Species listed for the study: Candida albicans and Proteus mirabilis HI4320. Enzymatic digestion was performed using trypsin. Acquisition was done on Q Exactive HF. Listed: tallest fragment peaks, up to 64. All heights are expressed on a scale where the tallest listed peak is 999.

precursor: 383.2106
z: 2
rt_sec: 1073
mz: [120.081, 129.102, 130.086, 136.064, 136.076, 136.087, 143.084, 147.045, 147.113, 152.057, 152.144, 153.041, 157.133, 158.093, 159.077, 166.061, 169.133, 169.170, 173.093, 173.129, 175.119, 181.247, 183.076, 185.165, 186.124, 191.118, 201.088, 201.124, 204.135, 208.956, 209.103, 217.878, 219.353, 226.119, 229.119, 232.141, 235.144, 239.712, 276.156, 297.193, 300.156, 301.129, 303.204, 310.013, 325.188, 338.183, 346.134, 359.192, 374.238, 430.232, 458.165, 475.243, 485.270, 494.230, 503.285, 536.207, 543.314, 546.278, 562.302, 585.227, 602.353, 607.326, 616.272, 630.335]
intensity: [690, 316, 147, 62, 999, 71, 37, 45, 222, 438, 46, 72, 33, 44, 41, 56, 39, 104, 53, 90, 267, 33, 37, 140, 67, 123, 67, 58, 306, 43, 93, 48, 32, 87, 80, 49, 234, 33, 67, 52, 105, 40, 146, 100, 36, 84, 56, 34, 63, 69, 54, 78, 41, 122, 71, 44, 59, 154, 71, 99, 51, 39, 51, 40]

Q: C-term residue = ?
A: Lysine, K.

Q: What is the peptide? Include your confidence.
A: YVEAVGK, 99%

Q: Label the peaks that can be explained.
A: [(147.11, "y1"), (204.14, "y2"), (303.20, "y3"), (374.24, "y4"), (503.29, "y5"), (602.35, "y6"), (129.10, "y1-H2O"), (130.09, "y1-NH3"), (186.12, "y2-H2O"), (485.27, "y5-H2O"), (235.14, "a2"), (300.16, "internal VEA"), (136.08, "Y immonium")]

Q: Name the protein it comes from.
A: Phosphoheptose isomerase (gmhA, B4EUT1, Proteus mirabilis), residues 104 to 110.

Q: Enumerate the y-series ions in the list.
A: y1, y2, y3, y4, y5 and y6.

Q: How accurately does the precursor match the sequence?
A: The error is -0.3 ppm, given a calculated m/z of 383.2107.